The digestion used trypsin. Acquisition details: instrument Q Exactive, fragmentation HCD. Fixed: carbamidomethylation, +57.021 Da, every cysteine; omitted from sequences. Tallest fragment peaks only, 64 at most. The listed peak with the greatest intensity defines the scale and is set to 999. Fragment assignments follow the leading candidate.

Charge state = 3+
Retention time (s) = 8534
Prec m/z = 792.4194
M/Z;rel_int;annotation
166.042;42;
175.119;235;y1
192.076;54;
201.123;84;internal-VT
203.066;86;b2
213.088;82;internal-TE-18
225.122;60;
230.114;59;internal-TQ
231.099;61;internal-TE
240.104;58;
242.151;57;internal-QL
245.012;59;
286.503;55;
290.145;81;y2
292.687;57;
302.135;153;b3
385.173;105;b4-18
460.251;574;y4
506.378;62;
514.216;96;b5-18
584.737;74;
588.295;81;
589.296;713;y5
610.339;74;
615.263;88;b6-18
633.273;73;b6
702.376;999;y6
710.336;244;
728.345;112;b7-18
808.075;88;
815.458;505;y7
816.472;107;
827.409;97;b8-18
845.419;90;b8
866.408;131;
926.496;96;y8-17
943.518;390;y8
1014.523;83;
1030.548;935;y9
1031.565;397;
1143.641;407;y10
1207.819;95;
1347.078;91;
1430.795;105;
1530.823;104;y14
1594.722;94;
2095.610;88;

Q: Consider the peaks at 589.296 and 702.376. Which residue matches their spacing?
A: Peak-to-peak difference 113.080; matches leucine or isoleucine (L/I), residue mass 113.084.

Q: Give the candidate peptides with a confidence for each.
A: SDVTETLVTGTQLSQLIEGLDR
Chance of being right: 0.99

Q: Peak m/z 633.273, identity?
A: The identity of the m/z 633.273 peak is b6: the first 6 residues (SDVTET), charge 1+.

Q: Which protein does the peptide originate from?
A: Neogenin (Neo1, P97798), residues 711 to 732.

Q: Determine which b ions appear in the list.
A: b2, b3, b6 and b8.

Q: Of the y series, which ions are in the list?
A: y1, y2, y4, y5, y6, y7, y8, y9, y10 and y14.